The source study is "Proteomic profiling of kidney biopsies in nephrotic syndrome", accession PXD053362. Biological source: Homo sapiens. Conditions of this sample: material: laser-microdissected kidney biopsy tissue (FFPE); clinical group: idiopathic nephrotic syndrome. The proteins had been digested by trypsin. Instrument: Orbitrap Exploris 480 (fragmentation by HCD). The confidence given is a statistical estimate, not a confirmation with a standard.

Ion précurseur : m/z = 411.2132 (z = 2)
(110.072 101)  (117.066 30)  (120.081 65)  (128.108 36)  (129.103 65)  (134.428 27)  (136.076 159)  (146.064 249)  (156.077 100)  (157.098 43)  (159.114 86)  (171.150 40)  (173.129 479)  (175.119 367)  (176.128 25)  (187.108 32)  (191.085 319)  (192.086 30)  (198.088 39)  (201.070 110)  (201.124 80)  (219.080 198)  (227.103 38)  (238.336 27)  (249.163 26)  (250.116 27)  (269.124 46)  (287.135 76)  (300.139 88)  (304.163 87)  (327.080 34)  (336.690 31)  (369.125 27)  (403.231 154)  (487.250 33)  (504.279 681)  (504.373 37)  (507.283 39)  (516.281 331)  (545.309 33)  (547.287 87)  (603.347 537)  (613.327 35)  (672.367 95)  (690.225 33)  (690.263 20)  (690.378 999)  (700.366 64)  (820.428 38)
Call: MSVTVER (high)
PTMs: none
Theoretical neutral mass: 820.4113 Da
Cleavages seen: 6 of 6
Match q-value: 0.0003
Protein match: Laminin subunit alpha-5 (LAMA5, O15230)
Taxon: Homo sapiens
Measured neutral mass: 820.412 Da
Residues whose order the peaks leave open: none
Explained peaks:
159.114 internal SV-CO
173.129 internal VT-CO
175.119 y1
187.108 internal SV
191.085 a2
192.086 a2 13C
201.070 b2-H2O
201.124 internal VT
219.080 b2
287.135 y2-NH3
300.139 b3-H2O
304.163 y2
336.690 y6-H2O 2+
403.231 y3
487.250 y4-NH3
504.279 y4
603.347 y5
672.367 y6-H2O
690.378 y6